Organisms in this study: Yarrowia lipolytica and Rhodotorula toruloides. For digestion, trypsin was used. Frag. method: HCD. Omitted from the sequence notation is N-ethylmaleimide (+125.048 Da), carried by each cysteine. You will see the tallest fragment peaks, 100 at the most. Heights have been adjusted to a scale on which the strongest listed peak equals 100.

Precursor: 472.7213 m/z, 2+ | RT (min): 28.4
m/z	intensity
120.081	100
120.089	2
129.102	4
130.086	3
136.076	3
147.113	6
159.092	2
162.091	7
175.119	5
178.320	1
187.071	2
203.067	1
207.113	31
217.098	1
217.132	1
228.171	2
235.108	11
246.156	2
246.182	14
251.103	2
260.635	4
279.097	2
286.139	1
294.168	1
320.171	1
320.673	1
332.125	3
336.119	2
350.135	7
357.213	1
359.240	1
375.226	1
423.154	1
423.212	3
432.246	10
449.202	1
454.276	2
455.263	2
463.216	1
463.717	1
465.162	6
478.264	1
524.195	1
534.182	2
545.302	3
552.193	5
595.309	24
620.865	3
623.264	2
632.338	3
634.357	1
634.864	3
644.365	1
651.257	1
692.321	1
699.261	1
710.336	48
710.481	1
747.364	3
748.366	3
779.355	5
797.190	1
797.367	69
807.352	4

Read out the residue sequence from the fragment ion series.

Taking the precursor at m/z 472.7213 with its charge of 2+, we get a neutral mass of 943.428 Da.

y-ion series, C-terminus onward, starting at 19.018 (water plus a proton):
y1 147.113: +128.095 = K
y2 246.182: +99.069 = V
y3 375.226: +129.044 = E
y4 432.246: +57.020 = G
y5 595.309: +163.063 = Y
y6 710.336: +115.027 = D
y7 797.367: +87.031 = S
The whole peptide (MH+) lies 147.07 above the last y ion, matching F

Take a proton (1.007) as the start and read the b series from the N-terminus:
b2 235.108: +234.101 = a gap that fits A + Y, or F + S, or H + P (order open)
b3 350.135: +115.027 = D
b? 699.261: +349.126 = a gap that fits W + Y (order open)
Taking water and the last b ion from MH+ leaves 227.16 = a gap that fits K + V (order open)

Result: FSDYGEVK, 943.429 Da (calculated).

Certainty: 99%
Ions assigned: 120.081 (Imm-F), 797.367 (y7), 710.336 (y6), 207.113 (a2), 595.309 (y5), 246.182 (y2), 235.108 (b2), 432.246 (y4), 350.135 (b3), 147.113 (y1), 465.162 (int. DYGE), 779.355 (y7-H2O), 129.102 (y1-H2O), 332.125 (b3-H2O), 130.086 (y1-NH3), 136.076 (Imm-Y), 251.103 (int. DY-CO), 279.097 (int. DY), 187.071 (int. GE), 228.171 (y2-H2O), 336.119 (int. DYG), 449.202 (int. YGEV), 286.139 (int. GEV), 463.717 (precursor-H2O++), 357.213 (y3-H2O), 375.226 (y3), 217.098 (b2-H2O), 203.067 (int. SD), 423.154 (int. SDYG), 699.261 (b6), 692.321 (y6-H2O)